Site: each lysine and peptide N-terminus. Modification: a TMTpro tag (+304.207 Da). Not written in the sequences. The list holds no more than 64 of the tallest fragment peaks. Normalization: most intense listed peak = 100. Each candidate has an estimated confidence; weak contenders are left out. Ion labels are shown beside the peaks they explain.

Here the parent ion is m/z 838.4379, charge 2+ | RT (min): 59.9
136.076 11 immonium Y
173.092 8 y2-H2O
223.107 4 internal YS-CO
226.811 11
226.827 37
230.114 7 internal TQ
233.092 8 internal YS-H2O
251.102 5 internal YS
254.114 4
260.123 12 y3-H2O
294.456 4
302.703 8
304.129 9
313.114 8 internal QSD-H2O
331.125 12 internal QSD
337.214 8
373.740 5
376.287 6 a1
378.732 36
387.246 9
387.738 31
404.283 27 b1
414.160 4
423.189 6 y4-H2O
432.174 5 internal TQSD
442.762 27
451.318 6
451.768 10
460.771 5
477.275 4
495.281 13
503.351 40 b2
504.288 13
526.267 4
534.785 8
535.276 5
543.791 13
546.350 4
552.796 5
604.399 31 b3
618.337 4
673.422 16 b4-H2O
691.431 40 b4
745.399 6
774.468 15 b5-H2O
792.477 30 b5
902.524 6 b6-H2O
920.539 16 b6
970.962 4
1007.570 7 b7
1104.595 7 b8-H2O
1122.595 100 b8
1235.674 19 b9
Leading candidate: VVTSTQSDIYSAT
Certainty: 70%
Not ruled out: VVTSTQSDLYSAT, probability 25%

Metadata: Digestion of the proteins employed trypsin. The measurements were made on Orbitrap Fusion Lumos.